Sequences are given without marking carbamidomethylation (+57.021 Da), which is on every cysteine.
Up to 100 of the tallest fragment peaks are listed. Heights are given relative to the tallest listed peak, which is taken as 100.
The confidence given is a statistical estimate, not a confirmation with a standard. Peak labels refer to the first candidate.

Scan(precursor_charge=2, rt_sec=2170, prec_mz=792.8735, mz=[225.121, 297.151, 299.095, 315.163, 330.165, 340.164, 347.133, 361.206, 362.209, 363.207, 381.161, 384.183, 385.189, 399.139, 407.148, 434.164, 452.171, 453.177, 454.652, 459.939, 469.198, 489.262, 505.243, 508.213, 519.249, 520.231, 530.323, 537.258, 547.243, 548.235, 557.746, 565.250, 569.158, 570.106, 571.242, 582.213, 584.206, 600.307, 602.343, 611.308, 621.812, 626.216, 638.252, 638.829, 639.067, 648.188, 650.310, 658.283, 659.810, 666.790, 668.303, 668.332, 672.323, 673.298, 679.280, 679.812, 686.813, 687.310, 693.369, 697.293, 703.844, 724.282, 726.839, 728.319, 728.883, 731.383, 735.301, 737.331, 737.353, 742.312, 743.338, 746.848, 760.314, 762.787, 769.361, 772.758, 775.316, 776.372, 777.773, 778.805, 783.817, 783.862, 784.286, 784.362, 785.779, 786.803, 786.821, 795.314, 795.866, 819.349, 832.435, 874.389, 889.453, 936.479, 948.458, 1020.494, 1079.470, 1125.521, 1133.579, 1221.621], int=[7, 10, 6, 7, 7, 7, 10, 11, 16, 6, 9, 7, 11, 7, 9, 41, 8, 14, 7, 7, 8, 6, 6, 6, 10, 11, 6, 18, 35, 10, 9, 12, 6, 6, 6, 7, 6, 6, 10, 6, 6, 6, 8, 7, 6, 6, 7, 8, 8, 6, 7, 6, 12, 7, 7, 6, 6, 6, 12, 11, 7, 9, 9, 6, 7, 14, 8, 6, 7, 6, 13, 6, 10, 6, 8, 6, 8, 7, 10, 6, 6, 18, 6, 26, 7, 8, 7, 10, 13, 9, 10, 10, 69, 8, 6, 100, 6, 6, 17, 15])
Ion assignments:
mz,ion
361.206,y3 +DVK
489.262,y4 +Q
602.343,y5 +L
731.383,y6 +E
832.435,y7 +T
889.453,y8 +G
1020.494,y9 +M
1133.579,y10 +I
452.171,b4
565.250,b5 +I
347.133,b3-H2O
434.164,b4-H2O
547.243,b5-H2O
548.235,b5-NH3
679.280,b6-NH3
735.301,b7-H2O
1079.470,b10-NH3
537.258,a5
783.862,parent-H2O 2+
784.362,parent-NH3 2+
297.151,internal-NSI-H2O
315.163,internal-NSI
Suggested sequence: YSNSIMGTELQDVK - 99%
Modifications: none | Elemental formula: C67H109N17O25S | Calculated monoisotopic mass: 1583.7501 Da | Precursor mass error: -11.1 ppm | Matched intensity: 43% | Bonds covered: 8 of 13 | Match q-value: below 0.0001 | Order not fixed by the main ion series: Y1-S4, D12-K14

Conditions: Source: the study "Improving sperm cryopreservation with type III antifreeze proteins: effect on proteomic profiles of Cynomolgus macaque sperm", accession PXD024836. Experimental condition: organism: Macaca fascicularis; material: sperm. Protein digestion was performed with trypsin. What were the spectra measured on? timsTOF Pro.